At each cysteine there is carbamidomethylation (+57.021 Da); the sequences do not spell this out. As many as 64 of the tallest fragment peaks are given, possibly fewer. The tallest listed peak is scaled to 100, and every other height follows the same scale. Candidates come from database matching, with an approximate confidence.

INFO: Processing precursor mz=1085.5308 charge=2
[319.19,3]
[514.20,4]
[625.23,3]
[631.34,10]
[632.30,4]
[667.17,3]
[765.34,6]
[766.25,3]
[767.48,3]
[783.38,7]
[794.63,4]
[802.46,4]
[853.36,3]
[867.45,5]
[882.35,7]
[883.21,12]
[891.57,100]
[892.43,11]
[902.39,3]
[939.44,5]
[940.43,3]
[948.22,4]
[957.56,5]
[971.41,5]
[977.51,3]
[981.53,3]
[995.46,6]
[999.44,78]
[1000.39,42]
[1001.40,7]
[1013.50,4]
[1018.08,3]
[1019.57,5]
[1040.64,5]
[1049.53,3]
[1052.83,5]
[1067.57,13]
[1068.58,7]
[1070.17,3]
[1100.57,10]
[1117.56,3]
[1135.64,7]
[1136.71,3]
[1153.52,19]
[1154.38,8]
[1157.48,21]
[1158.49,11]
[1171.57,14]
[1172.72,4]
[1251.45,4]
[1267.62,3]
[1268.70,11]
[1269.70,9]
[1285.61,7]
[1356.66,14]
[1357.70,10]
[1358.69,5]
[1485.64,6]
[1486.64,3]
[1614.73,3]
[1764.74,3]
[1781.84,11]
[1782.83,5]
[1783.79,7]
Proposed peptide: TSSIPAQEAQGTPPEEEVATK, probability 99%
PTMs: none
Calculated mass: 2169.0437 Da
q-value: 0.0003
Observed mass: 2169.047 Da
Order not fixed by the main ion series: T1-I4, P5-Q7, P14-V18, A19-K21
Annotated peaks:
* 319.19 = y3
* 867.45 = b9-H2O
* 891.57 = y17(2+)
* 902.39 = y8
* 981.53 = y9-H2O
* 995.46 = b10-H2O
* 999.44 = y9
* 1000.39 = y9 iso1
* 1013.50 = b10
* 1100.57 = y10
* 1153.52 = b12-H2O
* 1154.38 = b12-H2O iso1
* 1157.48 = y11
* 1158.49 = y11 iso1
* 1171.57 = b12
* 1172.72 = b12 iso1
* 1267.62 = y12-H2O
* 1268.70 = b13
* 1269.70 = b13 iso1
* 1285.61 = y12
* 1356.66 = y13
* 1357.70 = y13 iso1
* 1485.64 = y14
* 1486.64 = y14 iso1
* 1764.74 = y17-NH3
* 1781.84 = y17
* 1782.83 = y17 iso1

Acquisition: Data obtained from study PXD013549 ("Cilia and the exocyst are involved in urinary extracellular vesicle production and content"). Taxon: Canis lupus familiaris. The study asks how the exocyst subunit Exoc5, needed for ciliogenesis, affects the number and protein content of extracellular vesicles released by kidney tubule (MDCK) cells. Vesicles from control, Exoc5 knockdown and EXOC5 overexpressing MDCK cells, each in triplicate, were analysed by shotgun proteomics. Conditions of this sample: strain: MDCK; material: extracellular vesicles from conditioned medium; medium: MEM with 5% exosome-depleted FBS; extract: ultracentrifugation pellet, tryptic digest. Digest: trypsin. Measured on LTQ Orbitrap Elite. Fragment tolerance: 0.5 m/z.